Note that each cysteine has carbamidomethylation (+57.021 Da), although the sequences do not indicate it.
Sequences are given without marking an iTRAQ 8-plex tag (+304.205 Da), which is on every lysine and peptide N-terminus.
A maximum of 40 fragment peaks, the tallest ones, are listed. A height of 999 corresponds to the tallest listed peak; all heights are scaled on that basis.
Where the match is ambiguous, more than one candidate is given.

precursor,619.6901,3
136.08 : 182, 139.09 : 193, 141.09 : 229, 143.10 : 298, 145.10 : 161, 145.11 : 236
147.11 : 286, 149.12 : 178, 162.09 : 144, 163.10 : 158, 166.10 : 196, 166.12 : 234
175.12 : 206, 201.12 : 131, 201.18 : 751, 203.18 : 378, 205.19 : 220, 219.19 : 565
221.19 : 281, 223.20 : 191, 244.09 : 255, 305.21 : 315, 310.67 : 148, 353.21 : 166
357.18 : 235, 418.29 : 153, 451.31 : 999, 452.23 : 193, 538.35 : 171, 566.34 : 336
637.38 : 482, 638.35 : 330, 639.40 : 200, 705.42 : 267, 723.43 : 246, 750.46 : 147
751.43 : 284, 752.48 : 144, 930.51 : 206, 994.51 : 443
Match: M[+15.9949]SVLQDLIADK
ID confidence: near certain
Next best: none close
Precursor error: -2.9 ppm
Explained intensity: 37%
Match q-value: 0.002
Species: Microcystis aeruginosa
What each peak is: y1 451.31; y3 637.38; b6 994.51; y2 566.34; b3 638.35; whole tag 305.21; b4 751.43; a4 723.43; internal-LQD 357.18; b6-CH4SO 930.51; y4 750.46

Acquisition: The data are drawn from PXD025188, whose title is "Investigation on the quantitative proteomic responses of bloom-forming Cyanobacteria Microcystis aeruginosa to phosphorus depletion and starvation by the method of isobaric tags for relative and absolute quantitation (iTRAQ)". The sample is from Microcystis aeruginosa. The sample: strain: FACHB-905; material: cells; medium: BG-11 with varied phosphorus; time: 7 days; mixed conditions: phosphorus 5.4 mg/L (2 replicates), 0.054 mg/L (3 replicates), 0 mg/L (3 replicates); fraction: SCX fraction 6. The peptides come from proteins digested with trypsin. For these measurements the instrument was Q Exactive HF and fragmentation was done by HCD.